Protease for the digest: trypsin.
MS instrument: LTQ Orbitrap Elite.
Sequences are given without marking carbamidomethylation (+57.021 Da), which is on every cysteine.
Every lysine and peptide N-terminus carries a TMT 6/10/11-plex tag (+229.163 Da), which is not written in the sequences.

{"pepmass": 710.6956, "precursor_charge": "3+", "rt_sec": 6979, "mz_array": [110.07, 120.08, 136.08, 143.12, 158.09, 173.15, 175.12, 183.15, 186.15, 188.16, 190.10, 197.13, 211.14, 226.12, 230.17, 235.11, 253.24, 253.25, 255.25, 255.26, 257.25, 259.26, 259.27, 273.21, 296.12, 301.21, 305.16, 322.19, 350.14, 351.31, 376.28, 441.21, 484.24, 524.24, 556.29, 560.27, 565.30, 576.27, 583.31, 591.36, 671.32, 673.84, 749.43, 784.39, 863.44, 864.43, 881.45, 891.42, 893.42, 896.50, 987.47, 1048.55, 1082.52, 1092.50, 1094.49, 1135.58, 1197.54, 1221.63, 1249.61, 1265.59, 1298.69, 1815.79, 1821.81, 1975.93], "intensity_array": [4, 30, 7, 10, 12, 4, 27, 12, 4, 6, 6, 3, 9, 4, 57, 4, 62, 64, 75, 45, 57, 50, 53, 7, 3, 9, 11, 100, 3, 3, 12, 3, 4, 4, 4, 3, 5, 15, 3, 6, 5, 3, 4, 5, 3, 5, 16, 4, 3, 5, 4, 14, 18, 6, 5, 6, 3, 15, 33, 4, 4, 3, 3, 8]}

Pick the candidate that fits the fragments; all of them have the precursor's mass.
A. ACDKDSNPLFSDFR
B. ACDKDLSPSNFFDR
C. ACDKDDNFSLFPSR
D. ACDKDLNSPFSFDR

It is A, ACDKDSNPLFSDFR. Count of matched b and y ions: 14 for A, 6 for B, 6 for C and 8 for D.

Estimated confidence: 99%
Peaks accounted for:
ion	m/z
F immonium	120.08
y1-NH3+	158.09
y1+	175.12
tag ion	230.17
a1+	273.21
b1+	301.21
y2-NH3+	305.16
y2+	322.19
FSD internal	350.14
y4+	524.24
PLFSD internal	560.27
b3+	576.27
y5+	671.32
b8++	673.84
y6+	784.39
y7-H2O+	863.44
y7-NH3+	864.43
y7+	881.45
b5+	1048.55
y9+	1082.52
b6+	1135.58
y10+	1197.54
a7+	1221.63
b7+	1249.61